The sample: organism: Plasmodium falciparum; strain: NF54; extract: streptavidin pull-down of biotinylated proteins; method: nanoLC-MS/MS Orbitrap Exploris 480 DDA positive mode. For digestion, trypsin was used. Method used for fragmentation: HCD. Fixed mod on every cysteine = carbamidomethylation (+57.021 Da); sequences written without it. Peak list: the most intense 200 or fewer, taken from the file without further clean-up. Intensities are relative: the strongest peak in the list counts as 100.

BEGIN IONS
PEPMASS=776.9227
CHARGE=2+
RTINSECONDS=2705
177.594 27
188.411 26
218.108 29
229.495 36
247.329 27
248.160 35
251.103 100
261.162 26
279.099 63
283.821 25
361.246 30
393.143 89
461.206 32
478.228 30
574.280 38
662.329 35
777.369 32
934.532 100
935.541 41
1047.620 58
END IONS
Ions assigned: 248.160 is y2 +TK | 361.246 is y3 +L | 934.532 is y8 | 1047.620 is y9 +I | 279.099 is b2 +DY | 393.143 is b3 +N | 251.103 is a2 | 461.206 is int(IMDT) | 935.541 is y8 13C
Candidate: DYNLIMDTLILTK, probability 99%
Modifications: none; Elemental formula: C70H117N15O22S; Calculated mass: 1551.8218 Da; Matched intensity: 62%; Bond coverage: 6 of 12; Order not shown by the fragments: D1-Y2, M6-I10, T12-K13